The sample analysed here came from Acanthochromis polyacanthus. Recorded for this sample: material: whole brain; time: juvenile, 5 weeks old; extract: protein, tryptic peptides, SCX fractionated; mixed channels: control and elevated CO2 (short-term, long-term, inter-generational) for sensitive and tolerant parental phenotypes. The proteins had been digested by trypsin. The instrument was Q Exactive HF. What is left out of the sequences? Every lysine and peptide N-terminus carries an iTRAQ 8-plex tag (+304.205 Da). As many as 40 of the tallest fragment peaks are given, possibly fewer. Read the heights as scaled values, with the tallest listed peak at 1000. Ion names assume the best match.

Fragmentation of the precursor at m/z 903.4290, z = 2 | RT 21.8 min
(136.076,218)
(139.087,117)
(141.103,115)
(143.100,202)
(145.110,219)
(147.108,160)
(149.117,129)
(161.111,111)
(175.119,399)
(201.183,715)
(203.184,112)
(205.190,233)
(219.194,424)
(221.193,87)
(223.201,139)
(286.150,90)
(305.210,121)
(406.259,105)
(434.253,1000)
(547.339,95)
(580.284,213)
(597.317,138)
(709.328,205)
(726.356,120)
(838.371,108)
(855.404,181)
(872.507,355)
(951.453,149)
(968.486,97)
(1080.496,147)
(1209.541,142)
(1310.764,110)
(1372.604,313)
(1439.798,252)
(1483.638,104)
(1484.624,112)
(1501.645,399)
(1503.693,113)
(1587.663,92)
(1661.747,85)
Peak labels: immonium Y 136.076 | y1 175.119 | y2-NH3 286.150 | intact tag 305.210 | a1 406.259 | b1 434.253 | y4 580.284 | b2 597.317 | y5 709.328 | b3 726.356 | y6 838.371 | b4 855.404 | y7 951.453 | b5 968.486 | y8 1080.496 | y9 1209.541 | y10 1372.604 | b9 1503.693
Top hit: EYEELEENYQR
Confidence: 99%
Modified residues: only the fixed ones | Formula: C71[13C]7H116N19[15N]O29 | Share of listed intensity explained: 47% | Measured neutral mass: 1804.843 Da | Order not shown by the fragments: N8-Y9